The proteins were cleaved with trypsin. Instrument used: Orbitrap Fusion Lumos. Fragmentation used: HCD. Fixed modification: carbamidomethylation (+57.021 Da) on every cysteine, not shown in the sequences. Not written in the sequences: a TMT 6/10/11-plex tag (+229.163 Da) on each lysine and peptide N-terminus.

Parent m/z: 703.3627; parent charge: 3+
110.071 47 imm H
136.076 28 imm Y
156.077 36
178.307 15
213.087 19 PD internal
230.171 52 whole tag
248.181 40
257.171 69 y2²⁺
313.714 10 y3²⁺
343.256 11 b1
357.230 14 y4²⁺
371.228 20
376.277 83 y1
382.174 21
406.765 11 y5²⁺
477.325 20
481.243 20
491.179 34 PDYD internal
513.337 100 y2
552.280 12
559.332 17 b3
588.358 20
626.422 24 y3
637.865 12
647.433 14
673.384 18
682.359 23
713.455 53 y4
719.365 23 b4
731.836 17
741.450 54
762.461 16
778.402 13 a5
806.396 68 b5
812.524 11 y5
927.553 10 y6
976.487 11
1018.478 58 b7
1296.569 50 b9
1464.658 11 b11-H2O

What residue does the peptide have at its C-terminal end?
Lysine, written K.

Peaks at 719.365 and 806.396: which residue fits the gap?
Delta = 87.031; match: serine (S) (residue mass 87.032).

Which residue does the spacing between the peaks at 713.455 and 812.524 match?
Delta = 99.069; match: valine (V) (residue mass 99.068).

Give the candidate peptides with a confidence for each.
LSECSPDYDVSIHK (confident)

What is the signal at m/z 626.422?
m/z 626.422 = y3; the last 3 residues (IHK), charge 1+.

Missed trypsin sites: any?
None.

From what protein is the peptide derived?
DNA polymerase II subunit B4 (NF-YB11, Q9ZQH2), residues 24 to 37; the same sequence is also encoded elsewhere (other genes: 3).